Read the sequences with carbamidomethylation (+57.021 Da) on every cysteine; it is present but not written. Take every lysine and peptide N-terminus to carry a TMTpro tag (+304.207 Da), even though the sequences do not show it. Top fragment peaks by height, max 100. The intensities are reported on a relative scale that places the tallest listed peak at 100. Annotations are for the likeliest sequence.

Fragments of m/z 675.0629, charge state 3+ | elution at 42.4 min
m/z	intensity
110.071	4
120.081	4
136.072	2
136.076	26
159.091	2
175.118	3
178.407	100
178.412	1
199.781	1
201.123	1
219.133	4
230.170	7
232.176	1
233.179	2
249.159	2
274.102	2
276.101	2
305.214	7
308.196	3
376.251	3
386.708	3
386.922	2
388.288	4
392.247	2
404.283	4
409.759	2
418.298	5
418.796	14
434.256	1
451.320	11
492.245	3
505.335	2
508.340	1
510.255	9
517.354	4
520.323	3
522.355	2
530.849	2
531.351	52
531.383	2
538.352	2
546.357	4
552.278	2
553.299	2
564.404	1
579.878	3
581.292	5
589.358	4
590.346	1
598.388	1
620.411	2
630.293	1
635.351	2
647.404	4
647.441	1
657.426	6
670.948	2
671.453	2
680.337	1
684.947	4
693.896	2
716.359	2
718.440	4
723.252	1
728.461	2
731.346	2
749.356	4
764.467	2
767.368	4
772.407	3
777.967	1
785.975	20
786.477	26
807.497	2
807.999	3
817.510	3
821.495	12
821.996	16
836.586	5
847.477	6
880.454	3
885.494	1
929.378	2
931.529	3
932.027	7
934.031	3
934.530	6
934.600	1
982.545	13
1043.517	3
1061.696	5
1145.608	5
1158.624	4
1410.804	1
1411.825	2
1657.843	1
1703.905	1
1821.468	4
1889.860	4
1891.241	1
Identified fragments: {"219.133": "y2", "404.283": "b1", "836.586": "b2", "418.796": "b2^2", "1061.696": "b4", "531.351": "b4^2", "579.878": "b5^2", "684.947": "b7^2", "728.461": "b8^2", "785.975": "b9^2", "821.495": "b10^2", "201.123": "y2-18", "274.102": "int SDA", "308.196": "int PPL", "510.255": "int PPLSD", "581.292": "int PPLSDA", "136.076": "imm. Y", "305.214": "tag ion", "786.477": "b9^2+i", "821.996": "b10^2+i"}
Candidates, best first:
  VKPQPPLSDAYLS (firm)
Mods: only the fixed ones | Elemental formula: C81[13C]14H153N17[15N]4O26 | Calculated monoisotopic mass: 2022.1647 Da | Explained intensity: 40% | Cleavages seen: 9 of 12 | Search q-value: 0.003 | Protein: Large proline-rich protein BAG6 (BAG6, P46379) | Order not shown by the fragments: P3-Q4, P6-L7, L12-S13

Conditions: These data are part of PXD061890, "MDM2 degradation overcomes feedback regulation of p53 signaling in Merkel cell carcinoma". Sample: Homo sapiens. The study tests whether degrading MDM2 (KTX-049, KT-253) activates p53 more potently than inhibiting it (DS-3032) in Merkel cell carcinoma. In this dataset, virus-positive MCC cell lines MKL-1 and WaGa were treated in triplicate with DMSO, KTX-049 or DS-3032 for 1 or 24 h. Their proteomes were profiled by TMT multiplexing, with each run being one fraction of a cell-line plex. Proteolysis was carried out with trypsin. MS/MS on Orbitrap Fusion Lumos, fragmentation by HCD.